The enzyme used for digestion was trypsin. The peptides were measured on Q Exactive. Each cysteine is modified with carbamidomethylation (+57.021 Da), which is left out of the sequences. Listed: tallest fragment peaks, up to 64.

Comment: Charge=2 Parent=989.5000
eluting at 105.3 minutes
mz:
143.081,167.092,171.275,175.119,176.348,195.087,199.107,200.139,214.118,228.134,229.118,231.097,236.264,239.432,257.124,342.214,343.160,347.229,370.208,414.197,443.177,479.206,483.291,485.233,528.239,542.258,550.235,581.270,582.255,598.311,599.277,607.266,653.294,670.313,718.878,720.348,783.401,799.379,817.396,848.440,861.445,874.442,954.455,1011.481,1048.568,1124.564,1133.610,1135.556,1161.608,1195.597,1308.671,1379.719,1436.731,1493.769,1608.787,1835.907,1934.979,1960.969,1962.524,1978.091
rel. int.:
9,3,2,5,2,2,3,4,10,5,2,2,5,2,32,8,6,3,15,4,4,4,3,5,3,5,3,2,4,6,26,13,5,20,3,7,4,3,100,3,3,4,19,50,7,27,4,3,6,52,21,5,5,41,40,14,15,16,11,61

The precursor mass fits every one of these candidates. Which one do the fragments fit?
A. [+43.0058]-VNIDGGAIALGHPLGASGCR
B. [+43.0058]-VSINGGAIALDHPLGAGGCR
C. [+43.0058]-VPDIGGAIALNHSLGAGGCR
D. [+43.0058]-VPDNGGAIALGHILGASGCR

Choose A, [+43.0058]-VNIDGGAIALGHPLGASGCR.

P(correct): 85%
Fragment assignments:
mz,ion
175.119,y1 +R
479.206,y4 +SGC
550.235,y5 +A
607.266,y6 +G
720.348,y7 +L
817.396,y8 +P
954.455,y9 +H
1011.481,y10 +G
1124.564,y11 +L
1195.597,y12 +A
598.311,y12^2
1308.671,y13 +I
1379.719,y14 +A
1436.731,y15 +G
718.878,y15^2
1493.769,y16 +G
1608.787,y17 +D
861.445,y18^2 +I
1835.907,y19 +N
143.081,b1 +[+43.0058]-V
257.124,b2 +N
370.208,b3 +I
485.233,b4 +D
542.258,b5 +G
599.277,b6 +G
670.313,b7 +A
783.401,b8 +I
1161.608,b12
799.379,y8-18
581.270,b6-18
582.255,b6-17
653.294,b7-17
342.214,a3
1133.610,a12
167.092,int(GH-28)
195.087,int(GH)
200.139,int(NI-28)
228.134,int(NI)
229.118,int(ID)
343.160,int(NID)